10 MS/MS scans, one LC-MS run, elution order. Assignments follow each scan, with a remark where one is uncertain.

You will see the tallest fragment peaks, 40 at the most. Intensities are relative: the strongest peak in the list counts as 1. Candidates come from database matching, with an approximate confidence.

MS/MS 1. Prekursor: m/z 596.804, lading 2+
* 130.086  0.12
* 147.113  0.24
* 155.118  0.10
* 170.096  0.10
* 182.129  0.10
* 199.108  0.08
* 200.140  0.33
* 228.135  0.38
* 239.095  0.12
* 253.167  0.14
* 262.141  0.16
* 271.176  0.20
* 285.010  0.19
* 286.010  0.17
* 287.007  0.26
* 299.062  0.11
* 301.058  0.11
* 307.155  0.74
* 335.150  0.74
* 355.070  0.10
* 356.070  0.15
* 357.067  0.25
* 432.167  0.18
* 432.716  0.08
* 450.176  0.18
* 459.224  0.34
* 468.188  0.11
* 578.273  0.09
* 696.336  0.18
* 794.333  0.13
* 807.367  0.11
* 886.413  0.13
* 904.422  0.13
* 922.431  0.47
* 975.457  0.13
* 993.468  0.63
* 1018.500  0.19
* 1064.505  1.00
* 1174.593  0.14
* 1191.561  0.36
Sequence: AKAPELQAQAK + a calcium ion in place of two protons (+37.947 Da) (site open), probability 0.40; alternatively none of these, probability 0.60
Matched peaks:
147.113: y1
922.431: y8
993.468: y9
200.140: b2
271.176: b3
975.457: b9
130.086: y1-NH3
807.367: y7-H2O
904.422: y8-H2O
182.129: b2-H2O
253.167: b3-H2O

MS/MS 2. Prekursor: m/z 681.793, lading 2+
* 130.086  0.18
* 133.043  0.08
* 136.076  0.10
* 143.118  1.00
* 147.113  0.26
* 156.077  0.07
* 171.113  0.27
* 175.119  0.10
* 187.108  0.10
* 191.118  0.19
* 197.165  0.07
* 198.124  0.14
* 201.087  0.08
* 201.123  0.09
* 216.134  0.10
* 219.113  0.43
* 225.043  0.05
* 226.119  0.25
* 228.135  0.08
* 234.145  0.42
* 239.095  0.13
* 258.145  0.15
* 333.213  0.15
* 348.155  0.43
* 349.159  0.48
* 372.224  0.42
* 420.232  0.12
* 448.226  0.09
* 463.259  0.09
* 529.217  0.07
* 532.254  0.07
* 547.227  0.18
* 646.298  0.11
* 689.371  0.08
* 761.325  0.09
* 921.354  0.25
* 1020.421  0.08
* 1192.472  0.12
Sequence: GIGDVC(cam)DNC(cam)PQK, probability 0.99
Matched peaks:
147.113: y1
372.224: y3
532.254: y4
646.298: y5
761.325: y6
921.354: y7
1020.421: y8
1192.472: y10
171.113: b2
228.135: b3
130.086: y1-NH3
258.145: y2-NH3
143.118: a2
198.124: int PQ-CO
226.119: int PQ
133.043: imm(C(cam))

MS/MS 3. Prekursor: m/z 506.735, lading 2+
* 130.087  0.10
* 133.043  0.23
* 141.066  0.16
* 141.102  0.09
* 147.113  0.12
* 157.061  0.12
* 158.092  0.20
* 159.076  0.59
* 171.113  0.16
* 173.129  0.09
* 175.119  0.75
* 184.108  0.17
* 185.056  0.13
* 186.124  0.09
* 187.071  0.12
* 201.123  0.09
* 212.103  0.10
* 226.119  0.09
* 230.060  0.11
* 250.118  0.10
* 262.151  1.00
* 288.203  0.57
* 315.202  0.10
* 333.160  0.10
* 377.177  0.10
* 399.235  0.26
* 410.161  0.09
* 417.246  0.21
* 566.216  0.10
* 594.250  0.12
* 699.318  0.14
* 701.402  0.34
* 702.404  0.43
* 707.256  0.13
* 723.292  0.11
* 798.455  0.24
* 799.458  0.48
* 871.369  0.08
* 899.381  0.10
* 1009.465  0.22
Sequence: ISANADELR with an aluminium ion in place of three protons (+23.958 Da) (unlocalised), probability 0.90
Matched peaks:
175.119: y1
288.203: y2
417.246: y3
899.381: y8
201.123: b2
158.092: y1-NH3
399.235: y3-H2O
707.256: b7-H2O
173.129: a2

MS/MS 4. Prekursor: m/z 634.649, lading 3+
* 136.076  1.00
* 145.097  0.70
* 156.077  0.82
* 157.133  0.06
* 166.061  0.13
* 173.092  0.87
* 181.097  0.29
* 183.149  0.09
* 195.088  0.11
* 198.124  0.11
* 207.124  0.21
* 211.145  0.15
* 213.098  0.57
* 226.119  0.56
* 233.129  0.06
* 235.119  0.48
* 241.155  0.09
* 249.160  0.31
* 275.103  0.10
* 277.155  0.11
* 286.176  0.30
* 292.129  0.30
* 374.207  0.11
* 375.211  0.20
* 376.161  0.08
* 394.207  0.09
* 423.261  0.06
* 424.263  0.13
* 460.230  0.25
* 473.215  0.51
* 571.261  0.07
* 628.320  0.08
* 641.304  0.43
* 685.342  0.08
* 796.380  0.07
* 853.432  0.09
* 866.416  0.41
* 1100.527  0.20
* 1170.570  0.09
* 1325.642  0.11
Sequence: TAIYQPQPHPQPAPYGH, probability 0.99
Matched peaks:
156.077: y1
213.098: y2
376.161: y3
473.215: y4
641.304: y6
866.416: y8
1100.527: y10
1325.642: y12
173.092: b2
286.176: b3
195.088: y2-H2O
145.097: a2
198.124: int QP-CO
207.124: int PH-CO
226.119: int QP
235.119: int PH
249.160: int IY-CO
277.155: int IY
292.129: int YQ
394.207: int PQPA
460.230: int PQPH
628.320: int PHPQPA
685.342: int PQPHPQ
136.076: imm(Y)

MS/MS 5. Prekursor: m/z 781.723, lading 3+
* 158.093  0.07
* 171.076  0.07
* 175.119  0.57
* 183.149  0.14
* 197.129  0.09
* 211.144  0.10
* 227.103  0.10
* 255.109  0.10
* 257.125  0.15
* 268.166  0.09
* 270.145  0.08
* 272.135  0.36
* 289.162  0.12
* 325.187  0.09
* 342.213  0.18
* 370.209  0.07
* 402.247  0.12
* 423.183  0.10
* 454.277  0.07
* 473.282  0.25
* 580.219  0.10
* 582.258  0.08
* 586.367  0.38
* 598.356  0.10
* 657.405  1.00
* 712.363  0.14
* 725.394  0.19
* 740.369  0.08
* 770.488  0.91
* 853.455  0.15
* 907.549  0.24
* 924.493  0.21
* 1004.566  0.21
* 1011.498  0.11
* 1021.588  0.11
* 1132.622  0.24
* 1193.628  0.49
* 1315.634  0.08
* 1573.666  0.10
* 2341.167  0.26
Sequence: LPESERLPC(cam)SENHLALALNR with an aluminium ion in place of three protons (+23.958 Da); the site is not settled, probability 0.90
Matched peaks:
175.119: y1
289.162: y2
402.247: y3
473.282: y4
586.367: y5
657.405: y6
770.488: y7
907.549: y8
454.277: y8²⁺
1021.588: y9
211.144: b2
580.219: b5
1573.666: b13
158.093: y1-NH3
272.135: y2-NH3
1004.566: y9-NH3
1132.622: y10-H2O
183.149: a2

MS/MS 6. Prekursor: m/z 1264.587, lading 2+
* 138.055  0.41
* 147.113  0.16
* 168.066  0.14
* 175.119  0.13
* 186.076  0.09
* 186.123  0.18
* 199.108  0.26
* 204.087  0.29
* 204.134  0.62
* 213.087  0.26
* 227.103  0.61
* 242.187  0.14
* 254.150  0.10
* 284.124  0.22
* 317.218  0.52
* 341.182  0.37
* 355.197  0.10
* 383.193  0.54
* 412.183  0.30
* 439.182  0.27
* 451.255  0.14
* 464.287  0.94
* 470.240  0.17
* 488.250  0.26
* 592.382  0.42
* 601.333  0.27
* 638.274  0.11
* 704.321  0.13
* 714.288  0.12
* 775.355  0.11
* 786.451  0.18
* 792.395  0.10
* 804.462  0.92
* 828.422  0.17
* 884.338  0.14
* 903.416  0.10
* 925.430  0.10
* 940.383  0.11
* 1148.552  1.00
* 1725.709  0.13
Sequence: LKPEPDAQC(cam)AAFQEDPDKFLGK with an aluminium ion in place of three protons (+23.958 Da) (unlocalised), probability 0.40; alternatively none of these, probability 0.60
Matched peaks:
147.113: y1
204.134: y2
317.218: y3
464.287: y4
592.382: y5
804.462: y7
242.187: b2
704.321: b6
775.355: b7
903.416: b8
186.123: y2-H2O
786.451: y7-H2O
451.255: b4-NH3
341.182: int PDK
355.197: int KPE
488.250: int PDKF
601.333: int PDKFL

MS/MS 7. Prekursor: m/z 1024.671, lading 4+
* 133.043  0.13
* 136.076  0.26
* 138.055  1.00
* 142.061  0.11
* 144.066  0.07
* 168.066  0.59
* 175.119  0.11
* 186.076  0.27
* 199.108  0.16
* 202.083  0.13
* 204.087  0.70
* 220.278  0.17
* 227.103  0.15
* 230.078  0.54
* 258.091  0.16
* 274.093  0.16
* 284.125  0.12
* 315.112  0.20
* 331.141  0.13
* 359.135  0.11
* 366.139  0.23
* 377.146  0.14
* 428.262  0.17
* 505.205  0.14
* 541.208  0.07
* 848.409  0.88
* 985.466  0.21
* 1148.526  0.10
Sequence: (cam)-DGFQC(cam)GPC(cam)PEGYTGNGVTC(cam)SDVDEC(cam)KYHPC(cam)YPGVR, probability 0.40; alternatively none of these, probability 0.60
Matched peaks:
175.119: y1
428.262: y4
848.409: y7
985.466: y8
1148.526: y9
230.078: b2
377.146: b3
505.205: b4
359.135: b3-H2O
202.083: a2
284.125: int PEG
315.112: int C(cam)GP
541.208: int PC(cam)PEG
133.043: imm(C(cam))
136.076: imm(Y)

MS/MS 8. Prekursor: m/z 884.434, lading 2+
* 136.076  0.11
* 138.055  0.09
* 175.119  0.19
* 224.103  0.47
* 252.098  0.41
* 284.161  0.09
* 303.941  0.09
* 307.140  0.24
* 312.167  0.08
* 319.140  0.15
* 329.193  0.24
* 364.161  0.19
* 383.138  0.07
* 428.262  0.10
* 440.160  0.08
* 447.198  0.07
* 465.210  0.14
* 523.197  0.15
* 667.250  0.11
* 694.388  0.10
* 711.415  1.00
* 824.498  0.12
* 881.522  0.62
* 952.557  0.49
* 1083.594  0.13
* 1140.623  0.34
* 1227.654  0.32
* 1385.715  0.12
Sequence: N(-nh3)GPMGTSGMAGLP(ox)GLVGPR, probability 0.75; alternatively none of these, probability 0.25
Matched peaks:
175.119: y1
329.193: y3
428.262: y4
711.415: y7
824.498: y8
881.522: y9
952.557: y10
1083.594: y11
1140.623: y12
1227.654: y13
1385.715: y15
252.098: b3
383.138: b4
440.160: b5
312.167: y3-NH3
694.388: y7-NH3
523.197: b6-H2O
667.250: b8-H2O
224.103: a3
284.161: int GLP(ox)

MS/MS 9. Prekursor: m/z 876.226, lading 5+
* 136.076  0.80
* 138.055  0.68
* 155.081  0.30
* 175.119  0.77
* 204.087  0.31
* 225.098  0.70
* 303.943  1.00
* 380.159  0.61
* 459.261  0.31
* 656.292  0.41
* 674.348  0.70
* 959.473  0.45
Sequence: TPFITNPGYDNGN(deam)GIQLPGTSGQQPSVGQQMIFEEHGFRR via the M+1 peak, probability 0.20; alternatively TPFITNPGYDN(deam)GNGIQLPGTSGQQPSVGQQMIFEEHGFRR via the M+1 peak, probability 0.20; alternatively TPFITNPGYDNGNGIQLPGTSGQQPSVGQQMIFEEHGFRR via the M+2 peak, probability 0.15; alternatively none of these, probability 0.45
Matched peaks (best match):
175.119: y1
959.473: y16²⁺
459.261: b4
674.348: b6
155.081: int PG
136.076: imm(Y)

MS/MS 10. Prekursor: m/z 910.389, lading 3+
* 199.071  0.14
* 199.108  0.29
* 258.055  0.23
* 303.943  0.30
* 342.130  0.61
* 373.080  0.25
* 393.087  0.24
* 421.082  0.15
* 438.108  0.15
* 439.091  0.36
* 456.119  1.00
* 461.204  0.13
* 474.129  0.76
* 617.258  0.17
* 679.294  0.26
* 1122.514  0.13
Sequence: C(cam)N(-nh3)DTIPEDFQEFQTQNFDRLDN, probability 0.40; alternatively none of these, probability 0.60
Matched peaks:
1122.514: y9
258.055: b2
373.080: b3
474.129: b4
456.119: b4-H2O
342.130: int PED
617.258: int PEDFQ

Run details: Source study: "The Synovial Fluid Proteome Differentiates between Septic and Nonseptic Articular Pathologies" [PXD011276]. Origin (species): Equus caballus. The study profiles the equine synovial fluid proteome to find protein markers that separate septic from non-septic joint disease, and osteoarthritis from osteochondrosis. Synovial fluid from clinically diagnosed horses and from healthy abattoir joints was compared by label-free quantitative proteomics. The runs here cover the healthy, osteoarthritis and osteochondrosis groups. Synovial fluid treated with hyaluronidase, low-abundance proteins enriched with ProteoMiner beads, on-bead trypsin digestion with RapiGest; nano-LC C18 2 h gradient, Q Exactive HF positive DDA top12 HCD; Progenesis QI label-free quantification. Sample conditions: material: synovial fluid; health: osteochondrosis; extract: ProteoMiner low-abundance protein enrichment, on-bead tryptic digest. Cleaved with trypsin.